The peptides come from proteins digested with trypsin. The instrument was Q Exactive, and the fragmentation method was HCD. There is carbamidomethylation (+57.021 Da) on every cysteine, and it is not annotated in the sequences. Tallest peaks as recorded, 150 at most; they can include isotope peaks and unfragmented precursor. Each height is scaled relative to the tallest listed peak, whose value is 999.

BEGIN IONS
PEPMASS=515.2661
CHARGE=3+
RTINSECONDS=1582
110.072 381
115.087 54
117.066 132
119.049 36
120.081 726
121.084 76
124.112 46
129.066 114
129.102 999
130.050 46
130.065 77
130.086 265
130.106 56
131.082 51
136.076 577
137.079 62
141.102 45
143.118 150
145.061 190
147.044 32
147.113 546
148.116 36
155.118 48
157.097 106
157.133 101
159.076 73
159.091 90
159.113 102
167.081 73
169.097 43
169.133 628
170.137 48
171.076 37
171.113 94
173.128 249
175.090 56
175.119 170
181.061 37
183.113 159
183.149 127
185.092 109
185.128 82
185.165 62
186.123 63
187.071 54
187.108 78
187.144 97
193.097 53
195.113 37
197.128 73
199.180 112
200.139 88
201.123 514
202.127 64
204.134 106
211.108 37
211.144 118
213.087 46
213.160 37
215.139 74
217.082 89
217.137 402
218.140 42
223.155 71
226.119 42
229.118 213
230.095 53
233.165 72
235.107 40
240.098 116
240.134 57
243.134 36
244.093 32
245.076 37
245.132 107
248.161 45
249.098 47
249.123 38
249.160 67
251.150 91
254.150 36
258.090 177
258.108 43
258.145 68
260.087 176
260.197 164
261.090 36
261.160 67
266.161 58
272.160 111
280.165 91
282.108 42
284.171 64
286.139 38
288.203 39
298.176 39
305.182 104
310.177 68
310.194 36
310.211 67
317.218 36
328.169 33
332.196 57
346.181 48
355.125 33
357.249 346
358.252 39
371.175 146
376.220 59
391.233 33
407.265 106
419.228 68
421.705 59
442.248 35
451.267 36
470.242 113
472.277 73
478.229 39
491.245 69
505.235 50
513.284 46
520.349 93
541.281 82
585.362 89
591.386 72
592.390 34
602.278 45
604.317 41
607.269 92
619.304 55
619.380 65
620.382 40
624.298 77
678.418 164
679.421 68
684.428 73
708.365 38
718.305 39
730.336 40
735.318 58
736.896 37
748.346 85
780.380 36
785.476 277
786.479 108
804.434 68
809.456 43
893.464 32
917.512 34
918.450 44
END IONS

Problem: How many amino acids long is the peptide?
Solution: 13 amino acid residues.

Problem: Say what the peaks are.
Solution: 120.081 immonium F | 121.084 immonium F M+1 | 129.102 y1-H2O | 130.086 y1-NH3 | 136.076 immonium Y | 137.079 immonium Y M+1 | 147.113 y1 | 148.116 y1 M+1 | 204.134 y3++ | 240.134 b2-H2O | 254.150 SAL-H2O internal | 258.145 b2 | 260.197 y2 | 272.160 SAL internal | 332.196 ALF internal | 407.265 y3 | 419.228 SALF internal | 478.229 b4 | 520.349 y4 | 591.386 y5 | 592.390 y5 M+1 | 607.269 b5 | 678.418 y6 | 679.421 y6 M+1 | 718.305 b6-NH3 | 809.456 y7

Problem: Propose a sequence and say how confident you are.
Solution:
1. KEGYEQMSALFLK (99%)